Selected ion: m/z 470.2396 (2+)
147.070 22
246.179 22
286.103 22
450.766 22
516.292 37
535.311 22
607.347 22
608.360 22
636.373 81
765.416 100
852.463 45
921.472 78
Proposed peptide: SSETAAFVK
Confidence: very strong, 99%
Could also be: -
Modified residues: none; Theoretical neutral mass: 938.4709 Da; Explained intensity: 54%; Bond coverage: 4 of 8; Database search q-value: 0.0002; Organism: Mus musculus; Precursor neutral mass: 938.465 Da; Residues whose order the peaks leave open: T4-F7, V8-K9
Matched peaks: 246.18 [y2+], 636.37 [y6+], 765.42 [y7+], 852.46 [y8+], 286.10 [b3-H2O+]

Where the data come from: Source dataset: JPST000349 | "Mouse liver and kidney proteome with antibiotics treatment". The sample was sourced from Mus musculus. Conditions of this sample: material: kidney. Enzyme: trypsin. Acquisition was done on TripleTOF 5600.